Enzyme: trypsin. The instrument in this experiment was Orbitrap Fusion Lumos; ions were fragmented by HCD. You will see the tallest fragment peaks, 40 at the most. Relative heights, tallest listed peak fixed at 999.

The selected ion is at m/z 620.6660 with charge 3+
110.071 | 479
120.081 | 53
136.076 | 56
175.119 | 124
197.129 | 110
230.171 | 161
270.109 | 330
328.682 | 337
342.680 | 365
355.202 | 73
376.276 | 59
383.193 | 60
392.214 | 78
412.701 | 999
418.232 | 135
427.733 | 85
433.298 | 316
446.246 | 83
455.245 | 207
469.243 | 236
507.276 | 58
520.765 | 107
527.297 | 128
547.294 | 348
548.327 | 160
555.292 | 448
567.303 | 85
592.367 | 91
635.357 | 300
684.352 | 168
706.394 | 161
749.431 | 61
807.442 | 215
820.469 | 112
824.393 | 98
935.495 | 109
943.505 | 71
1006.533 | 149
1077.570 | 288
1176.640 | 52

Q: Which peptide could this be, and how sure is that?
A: (tmt)-SETHVAADALQIGYR, firm, 99%

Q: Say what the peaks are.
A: 110.07 = Imm-H, 136.08 = Imm-Y, 175.12 = y1, 230.17 = tag ion, 342.68 = b4^2+, 392.21 = b5^2+, 427.73 = b6^2+, 446.25 = b2, 520.77 = b8^2+, 547.29 = b3, 684.35 = b4, 749.43 = y6, 820.47 = y7, 935.50 = y8, 1006.53 = y9, 1077.57 = y10, 1176.64 = y11